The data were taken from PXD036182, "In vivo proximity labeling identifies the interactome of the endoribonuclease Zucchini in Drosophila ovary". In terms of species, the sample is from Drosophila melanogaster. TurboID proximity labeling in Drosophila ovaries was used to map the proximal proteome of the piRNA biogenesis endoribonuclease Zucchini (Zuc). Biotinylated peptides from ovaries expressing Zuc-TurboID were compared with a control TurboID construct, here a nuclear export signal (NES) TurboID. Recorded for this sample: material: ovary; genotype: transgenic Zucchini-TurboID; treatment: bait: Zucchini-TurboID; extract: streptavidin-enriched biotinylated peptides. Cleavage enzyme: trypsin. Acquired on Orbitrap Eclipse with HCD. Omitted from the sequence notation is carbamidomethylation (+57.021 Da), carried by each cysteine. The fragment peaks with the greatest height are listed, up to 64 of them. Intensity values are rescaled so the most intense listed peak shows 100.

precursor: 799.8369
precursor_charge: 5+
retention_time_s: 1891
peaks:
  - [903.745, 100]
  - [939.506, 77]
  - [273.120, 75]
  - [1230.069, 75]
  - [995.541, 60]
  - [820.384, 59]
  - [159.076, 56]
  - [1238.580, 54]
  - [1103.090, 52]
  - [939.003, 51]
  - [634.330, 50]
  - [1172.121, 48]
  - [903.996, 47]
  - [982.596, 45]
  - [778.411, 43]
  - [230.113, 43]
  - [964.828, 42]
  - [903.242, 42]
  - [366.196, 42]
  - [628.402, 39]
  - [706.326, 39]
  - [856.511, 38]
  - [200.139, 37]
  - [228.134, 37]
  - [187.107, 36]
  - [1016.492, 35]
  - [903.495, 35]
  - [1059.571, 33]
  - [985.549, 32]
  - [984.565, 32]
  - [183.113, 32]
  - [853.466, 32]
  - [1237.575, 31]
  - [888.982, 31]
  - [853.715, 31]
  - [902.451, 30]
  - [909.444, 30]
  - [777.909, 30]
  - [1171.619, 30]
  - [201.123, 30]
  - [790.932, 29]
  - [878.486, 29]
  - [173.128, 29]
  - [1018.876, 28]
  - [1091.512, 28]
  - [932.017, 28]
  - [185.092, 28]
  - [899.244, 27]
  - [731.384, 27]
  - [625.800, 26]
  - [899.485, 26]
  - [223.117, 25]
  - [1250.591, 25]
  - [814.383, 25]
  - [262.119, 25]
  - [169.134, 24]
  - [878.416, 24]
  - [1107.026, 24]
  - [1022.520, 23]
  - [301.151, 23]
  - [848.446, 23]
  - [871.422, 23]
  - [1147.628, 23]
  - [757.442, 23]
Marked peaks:
- y6, 634.330
- y7 +P, 731.384
- y7 2+, 366.196
- y17 2+, 939.003
- y18 2+ +L, 995.541
- y19 2+ +Q, 1059.571
- y20 2+ +S, 1103.090
- y21 2+ +H, 1171.619
- y29 3+, 1018.876
- b2 +TG, 159.076
- b3 +N, 273.120
- b19 2+, 939.506
- int GAT, 230.113
- y21 2+ isotope, 1172.121
Top candidate: TGNLTVVQKNGATKAAVHSQLTLLIRGQYSNPPAYGAR - 90%
Monoisotopic mass: 3994.1501 Da
Error: -0.5 ppm
Explained intensity: 28%
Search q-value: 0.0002
Source protein: Aspartate aminotransferase, cytoplasmic (Got1, Q8IHB4)
Position in protein: 292-329
Species: Drosophila melanogaster